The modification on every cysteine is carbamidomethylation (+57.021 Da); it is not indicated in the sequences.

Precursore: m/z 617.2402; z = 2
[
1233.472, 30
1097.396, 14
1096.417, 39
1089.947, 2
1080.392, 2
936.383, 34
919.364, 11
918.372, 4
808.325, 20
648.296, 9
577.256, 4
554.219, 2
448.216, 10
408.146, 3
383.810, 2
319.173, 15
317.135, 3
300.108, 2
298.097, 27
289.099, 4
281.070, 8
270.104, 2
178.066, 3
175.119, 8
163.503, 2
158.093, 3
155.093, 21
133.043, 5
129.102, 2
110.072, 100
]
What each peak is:
imm H 110.072
imm C(cam) 133.043
y(1)-NH3 158.093
y(1) 175.119
a(2) 270.104
int CQ 289.099
b(2) 298.097
y(3) 319.173
b(3)-H2O 408.146
y(4) 448.216
y(5) 577.256
y(6) 648.296
y(7) 808.325
y(8)-H2O 918.372
y(8)-NH3 919.364
y(8) 936.383
y(9) 1096.417
precursor 1233.472
Candidates:
1) HCQCAEEGSR	very high
Mods: only the fixed ones
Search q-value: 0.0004
Neutral mass: 1232.466 Da

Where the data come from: The study covers Spodoptera frugiperda and Trichoplusia ni. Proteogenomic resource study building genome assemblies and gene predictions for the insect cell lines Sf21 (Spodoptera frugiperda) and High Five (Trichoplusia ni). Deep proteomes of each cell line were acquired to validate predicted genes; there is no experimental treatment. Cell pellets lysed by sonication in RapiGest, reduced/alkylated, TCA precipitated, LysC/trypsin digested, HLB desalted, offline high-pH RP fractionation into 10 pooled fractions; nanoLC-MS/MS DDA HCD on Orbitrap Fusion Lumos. Recorded for this sample: strain: Sf21; material: cells; extract: tryptic peptides, high pH reversed-phase prefractionated; method: MaxQuant Andromeda peak list, HCD FTMS. The peptides result from digestion with trypsin. Charge deconvolution was applied to those fragments whose charge was readable.